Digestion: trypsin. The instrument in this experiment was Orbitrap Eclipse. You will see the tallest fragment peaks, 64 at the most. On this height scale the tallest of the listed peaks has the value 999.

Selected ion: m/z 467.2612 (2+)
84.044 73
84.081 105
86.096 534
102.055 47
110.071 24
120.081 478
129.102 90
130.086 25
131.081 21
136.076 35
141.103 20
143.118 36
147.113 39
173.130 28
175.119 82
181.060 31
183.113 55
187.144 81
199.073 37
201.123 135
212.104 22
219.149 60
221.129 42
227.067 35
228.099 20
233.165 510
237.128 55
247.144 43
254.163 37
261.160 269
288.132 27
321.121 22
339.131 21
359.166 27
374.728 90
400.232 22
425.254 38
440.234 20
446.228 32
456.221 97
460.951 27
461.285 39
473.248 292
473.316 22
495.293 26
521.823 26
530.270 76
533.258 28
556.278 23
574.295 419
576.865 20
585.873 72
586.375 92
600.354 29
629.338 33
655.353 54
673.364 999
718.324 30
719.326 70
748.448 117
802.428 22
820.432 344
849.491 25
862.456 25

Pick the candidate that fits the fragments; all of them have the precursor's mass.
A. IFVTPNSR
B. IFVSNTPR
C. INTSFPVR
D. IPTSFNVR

Choice A (IFVTPNSR).

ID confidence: almost certain
Explained peaks: 175.119 is y1 | 473.248 is y4 | 237.128 is y4++ | 574.295 is y5 | 673.364 is y6 | 820.432 is y7 | 261.160 is b2 | 359.166 is y3-NH3 | 456.221 is y4-NH3 | 802.428 is y7-H2O | 655.353 is b6-NH3 | 233.165 is a2 | 173.130 is internal VT-CO | 183.113 is internal VT-H2O | 201.123 is internal VT | 212.104 is internal PN | 219.149 is internal FV-CO | 247.144 is internal FV | 86.096 is imm. L/I | 120.081 is imm. F